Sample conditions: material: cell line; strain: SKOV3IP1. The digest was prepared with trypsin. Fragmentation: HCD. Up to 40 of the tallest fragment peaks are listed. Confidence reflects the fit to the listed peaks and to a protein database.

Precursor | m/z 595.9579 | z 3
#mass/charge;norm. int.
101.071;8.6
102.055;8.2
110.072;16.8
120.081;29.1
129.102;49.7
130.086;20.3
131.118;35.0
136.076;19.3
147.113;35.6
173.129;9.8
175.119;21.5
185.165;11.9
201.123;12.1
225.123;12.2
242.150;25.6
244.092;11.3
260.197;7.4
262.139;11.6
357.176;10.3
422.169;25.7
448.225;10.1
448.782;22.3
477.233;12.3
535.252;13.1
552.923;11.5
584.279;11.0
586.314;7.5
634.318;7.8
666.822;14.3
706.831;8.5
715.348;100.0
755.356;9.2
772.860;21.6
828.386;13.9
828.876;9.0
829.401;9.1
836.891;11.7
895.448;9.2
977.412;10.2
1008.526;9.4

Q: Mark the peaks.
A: Q immonium (101.07) | E immonium (102.06) | H immonium (110.07) | F immonium (120.08) | y1-H2O (129.10) | y1-NH3 (130.09) | y1 (147.11) | b2-NH3 (225.12) | b2 (242.15) | int QD (244.09) | y2 (262.14) | b3 (357.18) | y3 (422.17) | y11^3 (477.23) | y4 (535.25) | y5 (634.32) | y10^2 (666.82) | y11-NH3^2 (706.83) | y11^2 (715.35) | y12^2 (772.86) | y13^2 (836.89)

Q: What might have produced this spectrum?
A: LQDPHEREFVIC(+57.02)DK
Match confidence: 0.99
Other candidates: none